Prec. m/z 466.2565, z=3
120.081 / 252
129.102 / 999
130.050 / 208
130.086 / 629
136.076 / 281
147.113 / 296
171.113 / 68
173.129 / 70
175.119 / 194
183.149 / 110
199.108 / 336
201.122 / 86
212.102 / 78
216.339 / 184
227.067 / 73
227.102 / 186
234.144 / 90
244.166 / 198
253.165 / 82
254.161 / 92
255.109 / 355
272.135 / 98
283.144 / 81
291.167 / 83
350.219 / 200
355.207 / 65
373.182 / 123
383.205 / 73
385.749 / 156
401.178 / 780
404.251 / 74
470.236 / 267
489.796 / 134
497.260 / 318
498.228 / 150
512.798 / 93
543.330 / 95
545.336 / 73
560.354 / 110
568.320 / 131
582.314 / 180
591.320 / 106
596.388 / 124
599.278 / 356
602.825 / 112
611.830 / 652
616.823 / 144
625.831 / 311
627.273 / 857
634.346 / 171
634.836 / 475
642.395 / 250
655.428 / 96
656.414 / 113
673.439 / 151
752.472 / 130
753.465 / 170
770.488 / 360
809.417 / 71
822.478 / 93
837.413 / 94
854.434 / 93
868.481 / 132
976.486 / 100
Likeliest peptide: (+42.01)-SDRPEPLRLGSK 0.99
Mods: acetylation on the N-terminus | Chemical formula: C59H101N19O20 | Calculated mass: 1395.7470 Da | Precursor mass error: +0.5 ppm | Matched intensity: 64% | Bonds covered: 10 of 11 | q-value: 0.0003 | Order not fixed by the main ion series: D2-R3
Identified fragments: y(1)-H2O at 129.102; b(1) at 130.050; y(1)-NH3 at 130.086; y(1) at 147.113; LG internal at 171.113; PE-CO internal at 199.108; b(2)-H2O at 227.067; PE internal at 227.102; y(2) at 234.144; RP internal at 254.161; DR internal at 272.135; y(3) at 291.167; a(3) at 373.182; RPE internal at 383.205; y(7)^2 at 385.749; b(3) at 401.178; y(4) at 404.251; a(4) at 470.236; y(9)-H2O^2 at 489.796; b(8)^2 at 497.260; b(4) at 498.228; y(5)-NH3 at 543.330; y(5) at 560.354; b(10)^2 at 582.314; a(5) at 599.278; b(11)-H2O^2 at 616.823; b(11)^2 at 625.831; b(5) at 627.273; y(6)-H2O at 655.428; y(6)-NH3 at 656.414; y(6) at 673.439; y(7)-H2O at 752.472; y(7)-NH3 at 753.465; y(7) at 770.488; a(7) at 809.417; b(7) at 837.413; b(8)-NH3 at 976.486

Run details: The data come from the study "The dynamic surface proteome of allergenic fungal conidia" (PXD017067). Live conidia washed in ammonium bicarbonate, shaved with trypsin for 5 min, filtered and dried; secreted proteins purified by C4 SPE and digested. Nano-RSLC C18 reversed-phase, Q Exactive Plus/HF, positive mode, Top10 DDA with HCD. Conditions of this sample: organism: Alternaria alternata; material: resting conidia. Proteolysis was carried out with trypsin.